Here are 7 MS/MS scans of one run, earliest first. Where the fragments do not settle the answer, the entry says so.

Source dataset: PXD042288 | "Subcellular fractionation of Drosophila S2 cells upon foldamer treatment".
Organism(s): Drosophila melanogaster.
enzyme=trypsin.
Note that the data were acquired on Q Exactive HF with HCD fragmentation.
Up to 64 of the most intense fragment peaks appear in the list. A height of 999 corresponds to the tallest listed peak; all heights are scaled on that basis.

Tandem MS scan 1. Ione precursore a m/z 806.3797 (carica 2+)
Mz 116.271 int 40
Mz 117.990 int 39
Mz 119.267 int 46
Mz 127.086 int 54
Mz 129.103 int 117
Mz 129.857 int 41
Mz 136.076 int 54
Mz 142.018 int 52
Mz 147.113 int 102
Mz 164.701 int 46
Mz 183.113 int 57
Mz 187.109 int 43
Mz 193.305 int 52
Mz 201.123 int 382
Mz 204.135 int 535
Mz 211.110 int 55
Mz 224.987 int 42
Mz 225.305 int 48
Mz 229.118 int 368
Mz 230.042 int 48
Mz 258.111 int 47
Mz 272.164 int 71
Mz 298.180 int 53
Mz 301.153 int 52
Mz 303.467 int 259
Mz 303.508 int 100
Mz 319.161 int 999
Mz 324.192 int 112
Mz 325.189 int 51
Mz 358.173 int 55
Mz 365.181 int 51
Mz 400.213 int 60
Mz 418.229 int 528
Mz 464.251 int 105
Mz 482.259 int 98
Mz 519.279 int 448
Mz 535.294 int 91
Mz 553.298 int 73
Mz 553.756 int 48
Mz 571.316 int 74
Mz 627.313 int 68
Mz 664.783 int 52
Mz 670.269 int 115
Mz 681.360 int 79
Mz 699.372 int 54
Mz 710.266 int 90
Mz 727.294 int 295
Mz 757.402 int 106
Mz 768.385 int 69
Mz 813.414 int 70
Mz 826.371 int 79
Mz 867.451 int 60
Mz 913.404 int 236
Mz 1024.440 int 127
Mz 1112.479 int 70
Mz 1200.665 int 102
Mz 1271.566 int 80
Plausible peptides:
- EVLGTAQSVGC[+47.9847]TVDGK (40%)
Peaks accounted for:
mz,ion
129.103,y1-H2O
147.113,y1
187.109,y2-NH3
201.123,a2
204.135,y2
211.110,b2-H2O
229.118,b2
272.164,internal LGT
301.153,y3-H2O
319.161,y3
324.192,b3-H2O
358.173,internal GTAQ
400.213,y4-H2O
418.229,y4
482.259,b5-H2O
519.279,y5
553.298,b6-H2O
571.316,b6
670.269,y6
681.360,b7-H2O
699.372,b7
710.266,y7-NH3
727.294,y7
768.385,b8-H2O
826.371,y8
867.451,b9-H2O
913.404,y9
1024.440,y10-NH3
1112.479,y11

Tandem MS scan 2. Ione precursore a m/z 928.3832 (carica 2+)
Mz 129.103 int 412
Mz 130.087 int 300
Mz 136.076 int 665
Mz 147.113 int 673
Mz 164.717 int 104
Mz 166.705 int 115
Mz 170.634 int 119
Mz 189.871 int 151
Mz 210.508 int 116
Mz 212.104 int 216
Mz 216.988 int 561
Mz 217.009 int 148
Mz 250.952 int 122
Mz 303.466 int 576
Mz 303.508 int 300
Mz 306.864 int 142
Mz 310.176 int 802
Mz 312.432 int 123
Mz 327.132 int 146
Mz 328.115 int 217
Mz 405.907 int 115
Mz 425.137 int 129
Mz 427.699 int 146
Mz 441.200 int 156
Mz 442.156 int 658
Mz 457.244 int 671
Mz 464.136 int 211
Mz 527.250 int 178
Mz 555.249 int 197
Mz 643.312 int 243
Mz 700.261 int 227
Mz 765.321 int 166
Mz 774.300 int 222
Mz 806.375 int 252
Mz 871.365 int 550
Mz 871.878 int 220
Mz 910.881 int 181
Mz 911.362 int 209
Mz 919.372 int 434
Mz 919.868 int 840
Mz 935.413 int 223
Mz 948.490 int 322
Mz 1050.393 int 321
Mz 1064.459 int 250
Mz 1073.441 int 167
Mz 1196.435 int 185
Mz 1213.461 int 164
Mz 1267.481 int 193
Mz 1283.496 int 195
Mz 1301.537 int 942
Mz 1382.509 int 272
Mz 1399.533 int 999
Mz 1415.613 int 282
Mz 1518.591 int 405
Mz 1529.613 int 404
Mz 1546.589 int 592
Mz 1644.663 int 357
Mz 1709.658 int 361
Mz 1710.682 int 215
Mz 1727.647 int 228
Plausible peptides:
- NPDDISQEEYGEFYK with a sodium ion in place of a proton (+21.982 Da); the site is not settled (90%)
Organism: Drosophila melanogaster
Peaks accounted for:
mz,ion
129.103,y1-H2O
130.087,y1-NH3
136.076,immonium Y
147.113,y1
212.104,b2
310.176,y2
327.132,b3
328.115,internal PDD
425.137,b4-NH3
441.200,internal PDDI
442.156,b4
457.244,y3
527.250,a5
555.249,b5
643.312,y5
765.321,y12 2+
806.375,y6
871.365,y14 2+
919.372,parent-H2O 2+
919.868,parent-NH3 2+
935.413,y7
1050.393,b9
1196.435,b10-NH3
1213.461,b10
1283.496,y10-H2O
1301.537,y10
1382.509,b12-NH3
1399.533,b12
1518.591,a13
1529.613,y12
1546.589,b13
1644.663,y13
1709.658,b14

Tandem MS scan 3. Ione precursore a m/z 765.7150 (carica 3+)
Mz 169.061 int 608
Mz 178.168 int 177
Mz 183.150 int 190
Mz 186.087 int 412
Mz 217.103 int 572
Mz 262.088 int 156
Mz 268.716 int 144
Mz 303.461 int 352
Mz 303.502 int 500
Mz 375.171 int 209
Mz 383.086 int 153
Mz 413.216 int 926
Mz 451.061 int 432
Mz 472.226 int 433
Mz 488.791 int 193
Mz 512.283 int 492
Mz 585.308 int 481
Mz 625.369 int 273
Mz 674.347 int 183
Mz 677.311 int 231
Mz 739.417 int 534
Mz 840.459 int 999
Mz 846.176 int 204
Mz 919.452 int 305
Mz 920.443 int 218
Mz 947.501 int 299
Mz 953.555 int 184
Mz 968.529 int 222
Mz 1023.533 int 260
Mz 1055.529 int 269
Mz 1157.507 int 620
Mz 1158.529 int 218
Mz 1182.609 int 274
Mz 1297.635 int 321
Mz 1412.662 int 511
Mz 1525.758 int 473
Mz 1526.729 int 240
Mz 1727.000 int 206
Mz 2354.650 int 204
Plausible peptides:
- GQPLNM(+15.99)ILDDGGDLTNLVHEK (95%)
Elemental formula: C97H159N27O35S; Matched intensity: 57%; Bonds covered: 11 of 20; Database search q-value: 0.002; Organism: Drosophila melanogaster
Peaks accounted for:
mz,ion
169.061,b2-NH3
186.087,b2
262.088,internal NM(+15.99)
375.171,internal LNM(+15.99)
413.216,y3
472.226,internal PLNM(+15.99)
512.283,y4
585.308,internal PLNM(+15.99)I
625.369,y5
739.417,y6
840.459,y7
953.555,y8
1023.533,y19-CH4SO 2+
1055.529,y19 2+
1182.609,y11
1297.635,y12
1412.662,y13
1525.758,y14

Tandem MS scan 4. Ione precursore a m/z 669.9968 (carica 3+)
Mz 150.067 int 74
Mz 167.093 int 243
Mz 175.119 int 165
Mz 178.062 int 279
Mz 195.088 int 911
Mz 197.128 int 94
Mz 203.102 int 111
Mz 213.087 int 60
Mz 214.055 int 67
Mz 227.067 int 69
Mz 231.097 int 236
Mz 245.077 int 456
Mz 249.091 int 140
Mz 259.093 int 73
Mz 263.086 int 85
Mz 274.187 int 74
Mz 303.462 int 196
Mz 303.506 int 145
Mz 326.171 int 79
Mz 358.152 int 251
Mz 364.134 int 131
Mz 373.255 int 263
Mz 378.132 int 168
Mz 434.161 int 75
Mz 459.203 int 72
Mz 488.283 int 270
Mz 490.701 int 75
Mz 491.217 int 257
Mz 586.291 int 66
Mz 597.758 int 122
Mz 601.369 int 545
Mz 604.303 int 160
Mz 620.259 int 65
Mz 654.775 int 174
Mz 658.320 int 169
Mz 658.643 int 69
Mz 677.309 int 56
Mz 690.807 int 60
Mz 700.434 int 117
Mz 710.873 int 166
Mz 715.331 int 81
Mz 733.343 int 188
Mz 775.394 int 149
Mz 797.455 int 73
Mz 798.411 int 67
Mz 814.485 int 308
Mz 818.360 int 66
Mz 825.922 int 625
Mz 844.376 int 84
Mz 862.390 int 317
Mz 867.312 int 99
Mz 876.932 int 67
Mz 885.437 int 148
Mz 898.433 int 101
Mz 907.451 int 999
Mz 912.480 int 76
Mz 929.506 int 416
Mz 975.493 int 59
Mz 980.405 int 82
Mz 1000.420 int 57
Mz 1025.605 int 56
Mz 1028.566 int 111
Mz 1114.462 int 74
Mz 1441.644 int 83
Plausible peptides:
- GHYTEGAELVDNVLDVVR, carrying a sodium ion in place of a proton (+21.982 Da) at an undetermined site (90%)
Organism: Drosophila melanogaster
Peaks accounted for:
mz,ion
167.093,a2
175.119,y1
195.088,b2
203.102,internal TE-CO
213.087,internal TE-H2O
231.097,internal TE
274.187,y2
358.152,b3
373.255,y3
434.161,b8 2+
459.203,b4
488.283,y4
490.701,b9 2+
597.758,b11 2+
601.369,y5
654.775,b12 2+
700.434,y6
710.873,y13 2+
775.394,y14 2+
797.455,y7-NH3
814.485,y7
818.360,b15 2+
825.922,y15 2+
867.312,b8
898.433,y16-H2O 2+
907.451,y16 2+
912.480,y8-NH3
929.506,y8
980.405,b9
1028.566,y9

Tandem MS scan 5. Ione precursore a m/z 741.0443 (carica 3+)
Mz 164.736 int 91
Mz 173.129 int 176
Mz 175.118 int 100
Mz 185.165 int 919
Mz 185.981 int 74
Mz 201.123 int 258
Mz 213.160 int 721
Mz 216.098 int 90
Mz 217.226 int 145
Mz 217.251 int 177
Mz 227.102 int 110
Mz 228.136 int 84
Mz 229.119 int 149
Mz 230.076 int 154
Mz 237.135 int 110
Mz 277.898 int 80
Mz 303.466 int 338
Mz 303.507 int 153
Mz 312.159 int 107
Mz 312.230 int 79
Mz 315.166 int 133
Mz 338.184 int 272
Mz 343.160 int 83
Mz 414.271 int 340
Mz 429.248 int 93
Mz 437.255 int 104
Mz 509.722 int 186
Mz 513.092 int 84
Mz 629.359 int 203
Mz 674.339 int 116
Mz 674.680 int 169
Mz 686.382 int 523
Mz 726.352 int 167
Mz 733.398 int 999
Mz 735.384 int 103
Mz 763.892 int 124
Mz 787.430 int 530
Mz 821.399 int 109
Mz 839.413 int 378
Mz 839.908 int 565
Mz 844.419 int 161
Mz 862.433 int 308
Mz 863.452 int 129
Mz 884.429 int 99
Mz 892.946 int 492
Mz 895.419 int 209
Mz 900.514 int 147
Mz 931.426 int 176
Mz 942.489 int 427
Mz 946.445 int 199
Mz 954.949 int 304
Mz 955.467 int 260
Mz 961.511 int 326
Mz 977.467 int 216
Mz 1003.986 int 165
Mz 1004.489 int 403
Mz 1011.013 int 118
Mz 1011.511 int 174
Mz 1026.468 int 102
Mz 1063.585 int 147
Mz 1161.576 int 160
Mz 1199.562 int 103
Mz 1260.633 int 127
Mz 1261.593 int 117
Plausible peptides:
- TVHVEEFIPSVVEPSFGIGR with a sodium ion in place of a proton (+21.982 Da) (unlocalised) (40%)
Peaks accounted for:
mz,ion
173.129,a2
175.118,y1
201.123,b2
228.136,internal GIG
338.184,b3
437.255,b4
674.339,y18 3+
733.398,y7
735.384,parent-NH3 3+
844.419,y8-H2O
862.433,y8
884.429,y16-NH3 2+
892.946,y16 2+
942.489,y17 2+
961.511,y9
977.467,b8
1011.013,y18 2+
1011.511,y18 2+ isotope
1161.576,b10
1260.633,b11

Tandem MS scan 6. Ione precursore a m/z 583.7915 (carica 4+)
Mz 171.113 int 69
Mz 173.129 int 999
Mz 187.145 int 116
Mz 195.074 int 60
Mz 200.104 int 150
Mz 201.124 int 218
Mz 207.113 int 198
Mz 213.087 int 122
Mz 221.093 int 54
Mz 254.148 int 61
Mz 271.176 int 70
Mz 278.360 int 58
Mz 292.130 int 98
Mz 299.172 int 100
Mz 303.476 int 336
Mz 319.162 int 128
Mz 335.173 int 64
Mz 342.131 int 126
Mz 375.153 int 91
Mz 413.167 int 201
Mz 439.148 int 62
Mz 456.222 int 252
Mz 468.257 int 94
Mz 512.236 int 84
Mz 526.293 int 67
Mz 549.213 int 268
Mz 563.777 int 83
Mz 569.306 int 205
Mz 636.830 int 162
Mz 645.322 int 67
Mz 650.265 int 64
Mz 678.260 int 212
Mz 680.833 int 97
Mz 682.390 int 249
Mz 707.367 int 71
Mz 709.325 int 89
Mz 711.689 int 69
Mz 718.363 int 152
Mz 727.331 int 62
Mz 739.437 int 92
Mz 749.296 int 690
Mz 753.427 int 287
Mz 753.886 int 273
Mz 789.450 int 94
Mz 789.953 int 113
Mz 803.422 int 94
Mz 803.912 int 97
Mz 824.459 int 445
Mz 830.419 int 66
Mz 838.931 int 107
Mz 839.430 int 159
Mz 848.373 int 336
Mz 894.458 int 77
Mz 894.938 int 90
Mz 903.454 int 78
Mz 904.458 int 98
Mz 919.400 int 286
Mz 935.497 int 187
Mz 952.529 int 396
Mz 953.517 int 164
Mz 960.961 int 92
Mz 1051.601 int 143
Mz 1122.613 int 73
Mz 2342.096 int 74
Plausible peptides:
- SINPDEAVAYGAAVQAAILHGDK, carrying a sodium ion in place of a proton (+21.982 Da) at an undetermined site (90%)
Peaks accounted for:
mz,ion
171.113,internal AV
173.129,a2
200.104,internal QA
201.124,b2
213.087,internal PD
221.093,internal YG
292.130,internal AYG
299.172,internal AVQ
319.162,y3
456.222,y4
468.257,y9-NH3 2+
526.293,y10 2+
569.306,y5
678.260,b6
682.390,y6
707.367,y14 2+
749.296,b7
753.427,y7
824.459,y8
848.373,b8
894.458,y18-H2O 2+
894.938,y18-NH3 2+
903.454,y18 2+
919.400,b9
935.497,y9-NH3
952.529,y9
960.961,y19 2+
1051.601,y10
1122.613,y11

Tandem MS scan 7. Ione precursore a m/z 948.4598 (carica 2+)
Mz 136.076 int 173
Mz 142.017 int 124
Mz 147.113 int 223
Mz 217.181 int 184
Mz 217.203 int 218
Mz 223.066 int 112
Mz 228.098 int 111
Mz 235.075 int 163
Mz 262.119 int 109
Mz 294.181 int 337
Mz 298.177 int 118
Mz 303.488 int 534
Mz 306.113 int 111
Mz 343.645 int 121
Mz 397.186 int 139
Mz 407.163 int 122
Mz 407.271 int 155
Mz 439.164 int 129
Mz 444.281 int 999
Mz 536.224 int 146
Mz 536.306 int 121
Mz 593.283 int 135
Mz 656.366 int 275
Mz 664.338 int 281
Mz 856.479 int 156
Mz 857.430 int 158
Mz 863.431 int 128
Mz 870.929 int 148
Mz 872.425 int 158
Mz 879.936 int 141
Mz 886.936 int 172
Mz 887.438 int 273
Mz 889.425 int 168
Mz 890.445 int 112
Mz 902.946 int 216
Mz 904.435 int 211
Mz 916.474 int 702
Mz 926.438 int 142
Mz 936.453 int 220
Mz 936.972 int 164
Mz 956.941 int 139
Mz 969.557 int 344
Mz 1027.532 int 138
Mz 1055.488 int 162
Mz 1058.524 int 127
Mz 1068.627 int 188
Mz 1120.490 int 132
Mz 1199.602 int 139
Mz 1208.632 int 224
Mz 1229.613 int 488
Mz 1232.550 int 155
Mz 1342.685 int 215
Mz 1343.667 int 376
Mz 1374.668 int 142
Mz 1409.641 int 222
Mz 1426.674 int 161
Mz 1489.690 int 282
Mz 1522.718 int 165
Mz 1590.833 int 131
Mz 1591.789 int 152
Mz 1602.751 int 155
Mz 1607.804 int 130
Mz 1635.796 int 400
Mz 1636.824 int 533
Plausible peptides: no peptide assigned